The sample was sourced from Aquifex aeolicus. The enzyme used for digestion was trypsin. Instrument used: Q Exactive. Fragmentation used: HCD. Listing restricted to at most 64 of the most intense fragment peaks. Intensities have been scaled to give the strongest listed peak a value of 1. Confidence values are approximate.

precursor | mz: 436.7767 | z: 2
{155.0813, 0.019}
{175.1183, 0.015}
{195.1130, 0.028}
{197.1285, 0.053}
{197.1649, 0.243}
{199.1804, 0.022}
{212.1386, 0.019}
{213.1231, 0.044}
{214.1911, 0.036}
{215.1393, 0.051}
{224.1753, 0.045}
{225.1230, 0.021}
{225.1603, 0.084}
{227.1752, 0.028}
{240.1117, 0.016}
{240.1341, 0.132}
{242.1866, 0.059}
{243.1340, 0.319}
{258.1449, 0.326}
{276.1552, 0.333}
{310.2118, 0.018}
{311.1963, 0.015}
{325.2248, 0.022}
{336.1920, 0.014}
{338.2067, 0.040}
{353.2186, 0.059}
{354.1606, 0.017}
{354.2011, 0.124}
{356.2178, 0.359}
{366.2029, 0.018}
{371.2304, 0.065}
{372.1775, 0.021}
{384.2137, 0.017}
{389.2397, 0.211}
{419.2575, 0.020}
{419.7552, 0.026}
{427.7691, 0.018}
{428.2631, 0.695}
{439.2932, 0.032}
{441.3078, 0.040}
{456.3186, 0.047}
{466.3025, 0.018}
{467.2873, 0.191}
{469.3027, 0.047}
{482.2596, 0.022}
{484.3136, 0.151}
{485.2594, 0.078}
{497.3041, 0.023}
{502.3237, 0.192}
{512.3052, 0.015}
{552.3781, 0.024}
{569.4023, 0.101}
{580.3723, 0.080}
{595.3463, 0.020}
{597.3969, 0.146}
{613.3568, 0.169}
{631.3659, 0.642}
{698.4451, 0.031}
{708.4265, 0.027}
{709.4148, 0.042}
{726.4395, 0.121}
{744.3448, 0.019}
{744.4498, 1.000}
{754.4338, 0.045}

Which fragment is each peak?
- 276.1552: y2 +EK
- 389.2397: y3 +I
- 502.3237: y4 +L
- 631.3659: y5 +E
- 744.4498: y6 +L
- 242.1866: b2 +KL
- 371.2304: b3 +E
- 484.3136: b4 +L
- 597.3969: b5 +I
- 726.4395: b6 +E
- 258.1449: y2-18
- 613.3568: y5-18
- 224.1753: b2-18
- 225.1603: b2-17
- 353.2186: b3-18
- 354.2011: b3-17
- 466.3025: b4-18
- 467.2873: b4-17
- 580.3723: b5-17
- 708.4265: b6-18
- 709.4148: b6-17
- 214.1911: a2
- 456.3186: a4
- 569.4023: a5
- 698.4451: a6
- 427.7691: p-18^2
- 428.2631: p-17^2
- 199.1804: LI-28 internal
- 215.1393: LE-28 internal
- 225.1230: LE-18 internal
- 227.1752: LI internal
- 243.1340: LE internal
- 338.2067: LEL-18 internal
- 356.2178: LEL internal
- 469.3027: LELI internal
- 485.2594: ELIE internal

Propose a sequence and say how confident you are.
KLELIEK
Confidence: almost certain
Competing matches: none

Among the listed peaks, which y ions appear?
y2, y3, y4, y5 and y6.

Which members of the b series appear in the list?
b2, b3, b4, b5 and b6.

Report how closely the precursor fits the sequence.
Theoretical m/z 436.7762; mass error +1.1 ppm.

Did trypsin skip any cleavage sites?
Yes; the enzyme missed 1, after K1.